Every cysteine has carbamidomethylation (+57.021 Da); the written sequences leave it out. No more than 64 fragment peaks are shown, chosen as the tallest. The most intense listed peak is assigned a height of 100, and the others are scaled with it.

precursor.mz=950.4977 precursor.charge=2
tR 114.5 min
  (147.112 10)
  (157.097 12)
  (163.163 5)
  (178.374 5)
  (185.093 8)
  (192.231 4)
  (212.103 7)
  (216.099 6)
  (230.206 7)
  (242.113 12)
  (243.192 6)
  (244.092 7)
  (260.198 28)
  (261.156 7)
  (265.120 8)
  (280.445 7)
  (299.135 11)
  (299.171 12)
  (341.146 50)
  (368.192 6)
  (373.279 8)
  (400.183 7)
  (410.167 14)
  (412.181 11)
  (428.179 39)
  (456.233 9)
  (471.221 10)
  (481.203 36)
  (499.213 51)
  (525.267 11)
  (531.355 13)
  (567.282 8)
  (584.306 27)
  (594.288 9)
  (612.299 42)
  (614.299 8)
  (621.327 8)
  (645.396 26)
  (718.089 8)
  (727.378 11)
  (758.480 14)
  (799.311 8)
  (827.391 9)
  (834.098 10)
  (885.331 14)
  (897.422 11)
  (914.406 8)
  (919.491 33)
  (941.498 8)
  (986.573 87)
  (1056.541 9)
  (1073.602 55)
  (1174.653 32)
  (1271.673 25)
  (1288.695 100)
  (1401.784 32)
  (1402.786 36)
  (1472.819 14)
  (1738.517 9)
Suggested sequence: SPGGEAINTSPMLNSALLK
How sure: near certain, 99%
Calculated mass: 1898.9772 Da; Intensity explained: 82%; Backbone bonds with an ion: 15 of 18; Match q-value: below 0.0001; Protein match: Uncharacterized protein (Bd2534, Q6MK76); Neutral mass: 1898.981 Da; Residues the ladder does not order: S1-P2, P11-M12, S15-A16
Ion assignments:
  (147.112 10) (y1)
  (157.097 12) (a2)
  (163.163 5) (?)
  (178.374 5) (?)
  (185.093 8) (b2)
  (192.231 4) (?)
  (212.103 7) (int PGG)
  (216.099 6) (int NT)
  (230.206 7) (?)
  (242.113 12) (b3)
  (243.192 6) (?)
  (244.092 7) (int GGE)
  (260.198 28) (y2)
  (261.156 7) (?)
  (265.120 8) (?)
  (280.445 7) (?)
  (299.135 11) (b4)
  (299.171 12) (int AIN)
  (341.146 50) (int PGGE)
  (368.192 6) (?)
  (373.279 8) (y3)
  (400.183 7) (a5)
  (410.167 14) (b5-H2O)
  (412.181 11) (int PGGEA)
  (428.179 39) (b5)
  (456.233 9) (?)
  (471.221 10) (a6)
  (481.203 36) (b6-H2O)
  (499.213 51) (b6)
  (525.267 11) (int PGGEAI)
  (531.355 13) (y5)
  (567.282 8) (?)
  (584.306 27) (a7)
  (594.288 9) (b7-H2O)
  (612.299 42) (b7)
  (614.299 8) (int PMLNSA)
  (621.327 8) (?)
  (645.396 26) (y6)
  (718.089 8) (?)
  (727.378 11) (?)
  (758.480 14) (y7)
  (799.311 8) (?)
  (827.391 9) (b9)
  (834.098 10) (?)
  (885.331 14) (?)
  (897.422 11) (?)
  (914.406 8) (?)
  (919.491 33) (?)
  (941.498 8) (p-H2O^2)
  (986.573 87) (y9)
  (1056.541 9) (?)
  (1073.602 55) (y10)
  (1174.653 32) (y11)
  (1271.673 25) (y12-NH3)
  (1288.695 100) (y12)
  (1401.784 32) (y13)
  (1402.786 36) (y13+i)
  (1472.819 14) (y14)
  (1738.517 9) (?)

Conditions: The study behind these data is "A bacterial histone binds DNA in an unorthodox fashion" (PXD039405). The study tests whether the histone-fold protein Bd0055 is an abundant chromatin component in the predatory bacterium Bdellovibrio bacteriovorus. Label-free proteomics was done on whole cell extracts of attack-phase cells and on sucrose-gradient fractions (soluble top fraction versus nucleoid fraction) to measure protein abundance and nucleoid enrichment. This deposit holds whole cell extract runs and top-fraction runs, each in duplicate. Conditions of this sample: organism: Bdellovibrio bacteriovorus; material: cells; extract: whole cell extract; method: Q Exactive, HCD, 120 min gradient. For digestion, trypsin was used. Method used for fragmentation: HCD.